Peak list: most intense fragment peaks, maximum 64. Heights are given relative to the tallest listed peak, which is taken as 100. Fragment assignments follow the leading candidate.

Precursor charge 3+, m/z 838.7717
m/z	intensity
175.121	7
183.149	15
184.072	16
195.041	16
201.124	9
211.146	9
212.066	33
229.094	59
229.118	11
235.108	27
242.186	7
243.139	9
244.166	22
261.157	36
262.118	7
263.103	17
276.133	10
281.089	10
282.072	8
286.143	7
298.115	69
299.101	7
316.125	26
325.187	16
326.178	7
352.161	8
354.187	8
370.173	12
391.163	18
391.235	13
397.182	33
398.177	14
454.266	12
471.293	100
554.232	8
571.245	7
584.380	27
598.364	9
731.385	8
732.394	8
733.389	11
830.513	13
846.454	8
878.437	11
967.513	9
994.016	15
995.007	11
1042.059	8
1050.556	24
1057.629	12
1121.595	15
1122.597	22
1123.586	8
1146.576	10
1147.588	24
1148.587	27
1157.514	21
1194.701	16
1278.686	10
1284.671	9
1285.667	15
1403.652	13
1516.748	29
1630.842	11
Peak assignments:
261.157,y(2) +NK
471.293,y(4) +PL
584.380,y(5) +L
830.513,y(7) +FV
1057.629,y(9) +NI
1194.701,y(10) +H
994.016,y(17)++
1050.556,y(18)++ +L
229.094,b(2) +NN
316.125,b(3) +S
454.266,y(4)-NH3
1042.059,y(18)-NH3++
212.066,b(2)-NH3
298.115,b(3)-H2O
299.101,b(3)-NH3
397.182,b(4)-H2O
183.149,int LP-CO
201.124,int LS
211.146,int LP
235.108,int SF
262.118,int FN
325.187,int PLN
Proposed peptide: NNSVLSEESFNVHNIFVLPLNK (highly likely, 90%)
Modifications: none
Formula: C113H176N30O35
Theoretical neutral mass: 2513.2914 Da
Matched intensity: 52%
Bond coverage: 10 of 21
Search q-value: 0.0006
Precursor neutral mass: 2513.293 Da
Likely interfering peptide: DFQYFQLENVFPK/2 at m/z 837.91, with y(2) 244.166, b(2) 263.103, b(3) 391.163, y(3) 391.235, y(6) 733.389, y(9) 1121.595, y(10) 1284.671

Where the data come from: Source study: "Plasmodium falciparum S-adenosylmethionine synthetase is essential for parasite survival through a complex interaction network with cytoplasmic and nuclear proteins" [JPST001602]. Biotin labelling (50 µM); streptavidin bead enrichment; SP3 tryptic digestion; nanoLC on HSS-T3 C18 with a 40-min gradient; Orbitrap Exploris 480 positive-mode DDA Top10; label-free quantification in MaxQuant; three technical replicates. Digested with trypsin. Fragmentation by HCD.